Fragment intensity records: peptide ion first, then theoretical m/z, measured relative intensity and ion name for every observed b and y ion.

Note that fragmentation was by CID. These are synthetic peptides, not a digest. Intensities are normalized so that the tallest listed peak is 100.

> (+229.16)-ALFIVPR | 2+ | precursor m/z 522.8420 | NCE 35
175.119 18 y1
242.666 7 y4++
272.172 19 y2
301.207 35 b1
316.200 1 y5++
371.240 9 y3
414.291 37 b2
484.324 18 y4
561.360 36 b3
631.393 59 y5
674.444 72 b4
744.477 35 y6
773.512 100 b5
870.565 15 b6

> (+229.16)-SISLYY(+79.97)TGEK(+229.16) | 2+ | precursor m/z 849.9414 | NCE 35
317.202 38 b1
376.276 57 y1
430.286 61 b2
505.318 13 y2
517.318 59 b3
535.244 2 y6++
562.340 37 y3
591.786 3 y7++
630.402 58 b4
635.302 2 y8++
663.387 51 y4
793.466 58 b5
906.417 52 y5
1036.495 24 b6
1069.480 72 y6
1137.543 11 b7
1182.565 53 y7
1194.565 12 b8
1269.597 100 y8
1323.607 56 b9
1382.681 22 y9

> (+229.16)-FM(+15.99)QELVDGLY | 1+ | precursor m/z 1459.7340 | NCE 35
524.274 1 b2
652.333 2 b3
781.375 10 b4
894.459 17 b5
993.528 28 b6
1108.555 100 b7
1165.576 17 b8
1278.660 56 b9

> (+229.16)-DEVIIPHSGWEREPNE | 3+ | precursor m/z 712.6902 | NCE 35
345.197 11 b1
359.156 4 y3
474.240 7 b2
488.199 2 y4
508.725 2 y8++
517.298 17 b7++
552.241 4 y9++
560.814 12 b8++
573.308 18 b3
589.324 10 b9++
620.771 13 y10++
644.300 12 y5
669.297 55 y11++
682.364 9 b10++
686.392 69 b4
725.839 6 y12++
746.885 9 b11++
773.342 10 y6
782.381 3 y13++
799.476 100 b5
824.936 11 b12++
831.915 2 y14++
889.457 23 b13++
896.529 17 b6
937.984 5 b14++
959.422 8 y7
995.005 4 b15++
1016.443 23 y8
1033.588 1 b7
1103.475 38 y9
1120.620 1 b8
1240.534 6 y10
1337.587 10 y11

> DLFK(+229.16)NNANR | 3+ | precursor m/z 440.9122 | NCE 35
175.119 14 y1
180.603 2 y3++
229.118 35 b2
237.625 1 y4++
289.162 18 y2
294.646 6 y5++
360.199 52 y3
367.226 61 b4++
376.187 22 b3
424.247 31 b5++
473.275 87 y6++
474.242 34 y4
481.269 37 b6++
516.787 11 b7++
546.809 100 y7++
573.809 13 b8++
588.285 54 y5
603.351 1 y8++
733.445 4 b4